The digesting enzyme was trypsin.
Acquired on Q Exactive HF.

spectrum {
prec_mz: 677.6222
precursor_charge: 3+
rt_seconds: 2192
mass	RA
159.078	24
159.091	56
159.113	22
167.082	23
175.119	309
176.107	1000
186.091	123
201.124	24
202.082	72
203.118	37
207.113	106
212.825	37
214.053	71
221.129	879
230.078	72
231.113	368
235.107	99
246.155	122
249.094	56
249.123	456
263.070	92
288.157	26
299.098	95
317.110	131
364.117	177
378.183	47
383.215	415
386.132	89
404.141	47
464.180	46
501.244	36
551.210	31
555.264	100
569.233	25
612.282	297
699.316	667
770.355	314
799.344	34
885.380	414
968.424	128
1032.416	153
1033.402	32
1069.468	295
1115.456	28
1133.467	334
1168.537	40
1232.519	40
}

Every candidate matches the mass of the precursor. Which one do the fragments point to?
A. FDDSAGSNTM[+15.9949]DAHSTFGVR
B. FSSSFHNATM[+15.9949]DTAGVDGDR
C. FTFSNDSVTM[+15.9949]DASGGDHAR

The peptide is FTFSNDSVTM[+15.9949]DASGGDHAR (C).

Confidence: 99%
Identified fragments: internal AS 159.078, y1 175.119, internal VT 201.124, internal SN 202.082, internal FS-CO 207.113, a2 221.129, internal ND 230.078, b2-H2O 231.113, internal FS 235.107, y2 246.155, b2 249.123, internal M[+15.9949]D 263.070, internal SVT 288.157, internal SND-H2O 299.098, internal SND 317.110, internal TM[+15.9949]D 364.117, b3-H2O 378.183, y3 383.215, internal SNDS 404.141, internal FSND 464.180, y5 555.264, y6 612.282, y7 699.316, y8 770.355, y9 885.380, y10-CH4SO 968.424, y10 1032.416, y11-CH4SO 1069.468, y11-H2O 1115.456, y11 1133.467, y12-CH4SO 1168.537, y12 1232.519